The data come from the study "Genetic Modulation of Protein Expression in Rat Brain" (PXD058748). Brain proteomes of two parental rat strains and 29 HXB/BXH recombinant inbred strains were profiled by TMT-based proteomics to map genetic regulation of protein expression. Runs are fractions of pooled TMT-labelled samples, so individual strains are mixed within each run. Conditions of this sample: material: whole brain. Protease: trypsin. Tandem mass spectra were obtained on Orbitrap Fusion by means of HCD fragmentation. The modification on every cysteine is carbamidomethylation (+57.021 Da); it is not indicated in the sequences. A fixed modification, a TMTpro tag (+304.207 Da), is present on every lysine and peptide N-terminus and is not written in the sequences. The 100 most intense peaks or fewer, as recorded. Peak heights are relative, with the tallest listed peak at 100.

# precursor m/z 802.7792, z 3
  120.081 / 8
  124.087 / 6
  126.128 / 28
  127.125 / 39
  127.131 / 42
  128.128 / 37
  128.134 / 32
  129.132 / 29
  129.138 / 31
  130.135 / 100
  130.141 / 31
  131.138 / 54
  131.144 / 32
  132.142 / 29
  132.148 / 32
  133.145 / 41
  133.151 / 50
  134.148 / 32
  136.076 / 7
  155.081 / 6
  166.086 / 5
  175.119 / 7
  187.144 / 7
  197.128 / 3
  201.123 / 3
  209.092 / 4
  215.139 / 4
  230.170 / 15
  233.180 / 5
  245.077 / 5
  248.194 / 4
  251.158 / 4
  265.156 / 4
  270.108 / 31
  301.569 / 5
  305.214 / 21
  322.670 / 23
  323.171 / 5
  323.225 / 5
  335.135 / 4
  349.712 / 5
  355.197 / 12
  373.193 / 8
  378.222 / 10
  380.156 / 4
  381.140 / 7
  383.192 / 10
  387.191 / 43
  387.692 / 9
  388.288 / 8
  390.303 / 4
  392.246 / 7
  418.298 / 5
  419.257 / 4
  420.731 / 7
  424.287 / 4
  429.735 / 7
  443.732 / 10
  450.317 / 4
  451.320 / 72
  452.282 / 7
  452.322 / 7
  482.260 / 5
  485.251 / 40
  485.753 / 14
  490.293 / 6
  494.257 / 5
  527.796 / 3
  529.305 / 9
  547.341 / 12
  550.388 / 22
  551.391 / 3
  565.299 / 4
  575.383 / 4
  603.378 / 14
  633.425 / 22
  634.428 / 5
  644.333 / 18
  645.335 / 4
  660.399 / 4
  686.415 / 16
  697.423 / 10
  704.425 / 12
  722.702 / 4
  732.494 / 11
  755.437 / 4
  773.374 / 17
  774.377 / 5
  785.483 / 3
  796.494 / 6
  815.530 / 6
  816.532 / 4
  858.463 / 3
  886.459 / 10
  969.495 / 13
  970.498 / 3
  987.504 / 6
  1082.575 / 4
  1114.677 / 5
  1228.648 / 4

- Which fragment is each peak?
  451.320 (y1+), 550.388 (y2+), 697.423 (y3+), 796.494 (y4+), 392.246 (b1+), 529.305 (b2+), 265.156 (b2++), 644.333 (b3+), 322.670 (b3++), 773.374 (b4+), 387.191 (b4++), 886.459 (b5+), 443.732 (b5++), 987.504 (b6+), 494.257 (b6++), 1228.648 (b8+), 633.425 (y3-CH4SO+), 732.494 (y4-CH4SO+), 1114.677 (y8-CH4SO+), 969.495 (b6-H2O+), 485.251 (b6-H2O++), 1082.575 (b7-H2O+), 858.463 (a5+), 155.081 (internal PG), 187.144 (internal IT-CO), 197.128 (internal IT-H2O), 215.139 (internal IT), 245.077 (internal DE), 270.108 (internal PGD), 383.192 (internal PGDI), 482.260 (internal PGDIV), 305.214 (whole tag), 126.128 (reporter), 127.125 (reporter), 127.131 (reporter), 128.128 (reporter), 128.134 (reporter), 129.132 (reporter), 129.138 (reporter), 130.135 (reporter), 130.141 (reporter), 131.138 (reporter), 131.144 (reporter), 132.142 (reporter), 132.148 (reporter), 133.145 (reporter), 133.151 (reporter), 134.148 (reporter), 323.171 (b3++ isotope), 387.692 (b4++ isotope), 452.322 (y1+ isotope), 485.753 (b6-H2O++ isotope), 551.391 (y2+ isotope), 634.428 (y3-CH4SO+ isotope), 645.335 (b3+ isotope), 774.377 (b4+ isotope), 970.498 (b6-H2O+ isotope)

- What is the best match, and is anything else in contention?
  SHDEITIQPGDIVM[Oxidation]VK (99%)

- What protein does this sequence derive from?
  Isoform 2 of Intersectin-1 (Itsn1, Q9WVE9-1), residues 752 to 767; number of other genes with the same peptide: 1.

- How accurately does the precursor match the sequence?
  The error is +1.5 ppm, given a calculated m/z of 802.7780.

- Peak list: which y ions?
  y1, y2, y3 and y4.

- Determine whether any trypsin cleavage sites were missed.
  No site was missed.